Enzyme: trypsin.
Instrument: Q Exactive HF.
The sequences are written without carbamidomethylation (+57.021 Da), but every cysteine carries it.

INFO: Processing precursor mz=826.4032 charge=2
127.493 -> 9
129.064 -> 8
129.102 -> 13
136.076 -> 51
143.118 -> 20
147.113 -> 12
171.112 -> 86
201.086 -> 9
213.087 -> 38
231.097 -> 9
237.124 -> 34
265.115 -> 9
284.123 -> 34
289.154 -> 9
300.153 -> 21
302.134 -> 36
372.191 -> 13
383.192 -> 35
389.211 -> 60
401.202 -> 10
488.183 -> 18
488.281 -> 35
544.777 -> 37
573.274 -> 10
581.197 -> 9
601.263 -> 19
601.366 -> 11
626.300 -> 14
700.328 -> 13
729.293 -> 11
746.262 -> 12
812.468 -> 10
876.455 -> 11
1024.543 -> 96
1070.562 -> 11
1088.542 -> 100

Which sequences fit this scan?
VAETYPDM[+15.9949]QIVGNAK (prob. 99%)

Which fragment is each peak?
129.102 -> y1-18 | 136.076 -> imm(Y) | 143.118 -> a2 | 147.113 -> y1 | 171.112 -> b2 | 201.086 -> internal AE | 213.087 -> internal PD | 231.097 -> internal ET | 237.124 -> internal TY-28 | 265.115 -> internal TY | 284.123 -> internal AET-18 | 300.153 -> b3 | 302.134 -> internal AET | 372.191 -> y4-17 | 383.192 -> b4-18 | 389.211 -> y4 | 401.202 -> b4 | 488.183 -> internal PDM[+15.9949]Q | 488.281 -> y5 | 544.777 -> y10^2 | 601.263 -> internal PDM[+15.9949]QI | 601.366 -> y6 | 626.300 -> y11^2 | 700.328 -> internal PDM[+15.9949]QIV | 876.455 -> y8 | 1024.543 -> y10-64 | 1088.542 -> y10

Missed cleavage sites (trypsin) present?
No missed sites.

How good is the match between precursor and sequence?
Compared with the calculated m/z (826.4034), the error amounts to -0.3 ppm.

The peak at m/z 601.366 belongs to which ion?
m/z 601.366 is y6: the last 6 residues (IVGNAK), charge 1+.